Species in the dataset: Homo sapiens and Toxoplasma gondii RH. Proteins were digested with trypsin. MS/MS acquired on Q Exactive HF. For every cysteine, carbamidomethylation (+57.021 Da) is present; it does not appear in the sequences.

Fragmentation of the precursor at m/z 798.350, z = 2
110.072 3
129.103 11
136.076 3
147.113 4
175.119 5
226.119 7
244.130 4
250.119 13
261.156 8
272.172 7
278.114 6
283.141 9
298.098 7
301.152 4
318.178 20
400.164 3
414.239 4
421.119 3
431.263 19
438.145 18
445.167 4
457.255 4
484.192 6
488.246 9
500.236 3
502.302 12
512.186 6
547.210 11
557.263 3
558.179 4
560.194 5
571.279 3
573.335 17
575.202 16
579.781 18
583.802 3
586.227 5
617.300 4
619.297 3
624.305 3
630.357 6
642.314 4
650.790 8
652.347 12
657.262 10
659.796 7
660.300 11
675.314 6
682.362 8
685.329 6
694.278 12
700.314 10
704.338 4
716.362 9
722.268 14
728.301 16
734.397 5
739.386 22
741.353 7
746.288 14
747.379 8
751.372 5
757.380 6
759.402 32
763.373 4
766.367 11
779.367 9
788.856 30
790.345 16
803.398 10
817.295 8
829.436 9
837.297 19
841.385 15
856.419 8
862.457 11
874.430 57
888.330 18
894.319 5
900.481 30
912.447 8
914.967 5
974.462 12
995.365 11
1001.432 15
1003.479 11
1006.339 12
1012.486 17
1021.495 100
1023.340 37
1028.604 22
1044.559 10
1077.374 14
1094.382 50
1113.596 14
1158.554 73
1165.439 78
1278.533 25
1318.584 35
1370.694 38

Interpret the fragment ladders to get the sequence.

The 2+ precursor at m/z 798.350 corresponds to a neutral mass of 1594.685 Da.

Reading the y ions from the C-terminus, with water plus a proton (19.018) as the start:
y1 147.113: +128.095 = K
y2 261.156: +114.043 = N
y3 318.178: +57.022 = G
y4 431.263: +113.085 = L/I
y5 502.302: +71.039 = A
y6 573.335: +71.033 = A
y? 759.402: +186.067 = a mass that would fit W, or A + D, or E + G
y? 874.430: +115.028 = D
y? 1021.495: +147.065 = F
y? 1158.554: +137.059 = H
y? 1318.584: +160.030 = C(+57.02)
MH+ exceeds the last y ion by 277.11, corresponding to a mass that would fit N + Y

b series read N-terminus first; origin at a proton (1.007):
b2 278.114: +277.107 = a mass that would fit N + Y
b3 438.145: +160.031 = C(+57.02)
b4 575.202: +137.057 = H
b5 722.268: +147.066 = F
b6 837.297: +115.029 = D
b7 894.319: +57.022 = G
b? 1165.439: +271.120 = a mass that would fit D + R
b? 1278.533: +113.094 = L/I
From the final b ion to the full peptide (MH+, water subtracted): 299.15 = a mass that would fit L/I + W

Given the precursor mass, the b ion at 894.319 and the y ion at 573.335 break bonds that are 129.05 apart: E

That gives <277.107>CHFDGEAALGNK; these steps do not settle the rest. L = Leu or Ile.

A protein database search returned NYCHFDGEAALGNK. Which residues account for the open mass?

The gap of 277.107 is NY, calculated 277.106.
The peptide's calculated mass is 1594.683 Da.

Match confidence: almost certain
Matched peaks: 110.072 is Imm-H; 129.103 is y1-18; 136.076 is Imm-Y; 147.113 is y1; 244.130 is y2-17; 250.119 is a2; 261.156 is y2; 278.114 is b2; 298.098 is CH internal; 301.152 is y3-17; 318.178 is y3; 400.164 is HFD internal; 414.239 is y4-17; 421.119 is b3-17; 431.263 is y4; 438.145 is b3; 445.167 is CHF internal; 502.302 is y5; 512.186 is b8^2+; 547.210 is a4; 558.179 is b4-17; 560.194 is CHFD internal; 573.335 is y6; 575.202 is b4; 579.781 is y11^2+; 650.790 is y12-18^2+; 659.796 is y12^2+; 660.300 is y12^2+ M+1; 694.278 is a5; 722.268 is b5; 759.402 is y8; 837.297 is b6; 856.419 is y9-18; 874.430 is y9; 894.319 is b7; 1003.479 is y10-18; 1006.339 is b8-17; 1021.495 is y10; 1077.374 is b9-17; 1158.554 is y11; 1165.439 is b10; 1278.533 is b11; 1318.584 is y12